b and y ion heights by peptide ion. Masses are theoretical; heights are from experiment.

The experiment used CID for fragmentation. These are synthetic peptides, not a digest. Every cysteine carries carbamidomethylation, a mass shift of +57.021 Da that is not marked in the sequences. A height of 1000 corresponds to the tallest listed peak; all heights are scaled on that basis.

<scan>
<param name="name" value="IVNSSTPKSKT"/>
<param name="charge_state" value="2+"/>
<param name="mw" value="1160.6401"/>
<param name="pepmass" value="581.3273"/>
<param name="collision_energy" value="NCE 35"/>
<mz>213.160 248.160 327.203 335.193 374.714 414.235 418.230 457.751 463.287 475.251 501.267 521.798 524.785 560.340 602.314 661.388 699.367 748.420 827.462 835.452 914.494 949.495 1042.589 1048.563</mz>
<intensity>179 30 104 75 15 104 45 119 60 687 90 1000 478 403 60 179 45 209 60 224 134 492 75 15</intensity>
<ion>"b2" "y2" "b3" "y3" "y7^2" "b4" "y8^2" "b9^2" "y4" "y9^2" "b5" "b10^2" "y10^2" "y5" "b6" "y6" "b7" "y7" "b8" "y8" "b9" "y9" "b10" "y10"</ion>
</scan>

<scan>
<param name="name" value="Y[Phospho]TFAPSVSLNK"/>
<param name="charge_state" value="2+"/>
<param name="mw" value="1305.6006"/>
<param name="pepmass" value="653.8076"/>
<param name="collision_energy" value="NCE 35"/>
<mz>261.156 345.085 374.240 461.272 492.153 560.340 563.190 647.372 744.425 815.462 846.343 933.375 962.531 1046.459 1160.502</mz>
<intensity>20 50 10 130 220 20 410 20 1000 250 80 10 150 20 20</intensity>
<ion>"y2" "b2" "y3" "y4" "b3" "y5" "b4" "y6" "y7" "y8" "b7" "b8" "y9" "b9" "b10"</ion>
</scan>

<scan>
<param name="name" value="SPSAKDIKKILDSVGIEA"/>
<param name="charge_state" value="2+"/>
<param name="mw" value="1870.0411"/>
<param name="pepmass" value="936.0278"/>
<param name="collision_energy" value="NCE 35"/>
<mz>343.161 471.256 488.271 575.304 586.283 586.848 591.366 643.390 648.880 690.330 692.396 699.367 741.930 764.951 770.441 800.469 803.415 827.462 843.985 891.504 892.512 916.499 955.557 1044.594 1068.641 1172.688 1181.725 1285.773 1296.752 1383.784 1400.800 1482.853 1528.895 1652.958</mz>
<intensity>10 50 20 60 70 20 40 20 30 30 30 110 410 20 150 90 90 1000 150 690 390 60 100 100 160 70 190 100 270 60 80 20 10 10</intensity>
<ion>"b4" "b5" "y5" "y6" "b6" "y11^2" "b11^2" "y12^2" "b12^2" "y7" "b13^2" "b7" "b14^2" "y14^2" "b15^2" "y15^2" "y8" "b8" "y16^2" "b17^2" "y17^2" "y9" "b9" "y10" "b10" "y11" "b11" "y12" "b12" "b13" "y13" "b14" "y14" "b16"</ion>
</scan>

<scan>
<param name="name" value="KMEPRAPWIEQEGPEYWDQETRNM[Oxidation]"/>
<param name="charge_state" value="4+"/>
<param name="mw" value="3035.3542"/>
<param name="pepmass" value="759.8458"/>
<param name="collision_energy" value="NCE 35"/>
<mz>280.096 389.185 397.677 436.197 455.190 498.758 499.250 537.245 548.230 555.300 593.622 619.821 629.761 642.339 647.977 666.288 683.850 748.372 776.882 791.032 794.346 825.409 883.399 889.930 909.373 919.762 926.414 964.392 970.094 971.462 1064.501 1095.452 1122.015 1186.044 1258.516</mz>
<intensity>65 39 26 104 39 13 13 273 39 65 78 39 26 39 182 130 52 52 91 104 104 26 13 520 156 1000 26 104 52 909 247 65 182 26 91</intensity>
<ion>"y2" "b3" "y6^2" "y3" "y7^2" "b8^2" "b12^3" "y4" "y8^2" "b9^2" "b15^3" "b10^2" "y9^2" "b5" "b16^3" "y5" "b11^2" "b12^2" "b13^2" "b19^3" "y6" "b14^2" "y21^3" "b15^2" "y7" "b22^3" "y22^3" "y15^2" "y23^3" "b16^2" "b17^2" "y8" "b18^2" "b19^2" "y9"</ion>
</scan>

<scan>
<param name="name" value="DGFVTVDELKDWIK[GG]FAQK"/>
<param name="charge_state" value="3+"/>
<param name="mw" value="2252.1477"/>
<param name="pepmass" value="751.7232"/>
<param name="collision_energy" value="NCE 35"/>
<mz>247.142 275.171 320.124 346.208 368.211 419.193 424.753 493.277 517.793 520.240 552.782 575.306 610.296 619.309 639.354 695.896 703.335 734.336 735.415 759.877 760.417 817.930 848.499 863.378 867.465 880.946 917.989 954.481 967.523 976.462 989.999 1034.578 1041.057 1054.028 1069.568 1104.557 1149.605 1219.584 1277.700 1405.663 1518.747 1519.827</mz>
<intensity>20 100 160 40 20 130 50 180 80 60 10 30 30 40 110 150 70 90 360 10 60 310 150 40 310 100 1000 20 490 60 50 30 30 40 30 10 50 50 10 40 40 30</intensity>
<ion>"y4^2" "y2" "b3" "y3" "y5^2" "b4" "y6^2" "y4" "y7^2" "b5" "b10^2" "y8^2" "b11^2" "b6" "y9^2" "y10^2" "b12^2" "b7" "y5" "b13^2" "y11^2" "y12^2" "y6" "b8" "y13^2" "b14^2" "y14^2" "b15^2" "y15^2" "b9" "b16^2" "y7" "y16^2" "b17^2" "y17^2" "b10" "y8" "b11" "y9" "b12" "b13" "y11"</ion>
</scan>

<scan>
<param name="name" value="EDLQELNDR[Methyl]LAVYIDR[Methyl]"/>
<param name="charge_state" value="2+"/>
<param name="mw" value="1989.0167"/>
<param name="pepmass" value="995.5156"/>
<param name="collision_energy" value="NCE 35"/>
<mz>417.246 486.219 517.311 574.825 580.309 631.846 656.331 679.377 688.388 728.346 750.414 752.910 787.396 816.939 842.389 863.499 873.481 930.994 957.416 1033.615 1127.533 1240.617 1311.654 1410.722 1573.786 1686.870 1801.897</mz>
<intensity>20 20 240 30 90 20 20 60 130 10 80 20 10 30 20 90 1000 220 30 70 10 20 30 90 30 30 220</intensity>
<ion>"y3" "b4" "y8^2" "y9^2" "y4" "y10^2" "b11^2" "y5" "y11^2" "b6" "y6" "y12^2" "b13^2" "y13^2" "b7" "y7" "y14^2" "y15^2" "b8" "y8" "b9" "b10" "b11" "b12" "b13" "b14" "b15"</ion>
</scan>

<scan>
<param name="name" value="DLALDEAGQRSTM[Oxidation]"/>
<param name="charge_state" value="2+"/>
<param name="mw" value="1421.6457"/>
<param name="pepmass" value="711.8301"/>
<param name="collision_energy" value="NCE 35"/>
<mz>229.118 267.101 300.155 354.133 383.679 413.239 448.201 505.714 510.234 528.266 535.267 562.256 597.775 629.307 638.293 654.317 657.309 695.314 728.346 766.351 785.368 895.394 913.426 1010.421 1069.527 1123.505 1156.559 1194.542 1257.607</mz>
<intensity>120 140 310 170 20 160 20 20 650 130 50 360 320 140 260 60 300 1000 410 380 170 580 400 510 720 150 630 60 680</intensity>
<ion>"b2" "y2" "b3" "y3" "y7^2" "b4" "y8^2" "y9^2" "y4" "b5" "b10^2" "y10^2" "y11^2" "b12^2" "y5" "y12^2" "b6" "y6" "b7" "y7" "b8" "y8" "b9" "y9" "b10" "y10" "b11" "y11" "b12"</ion>
</scan>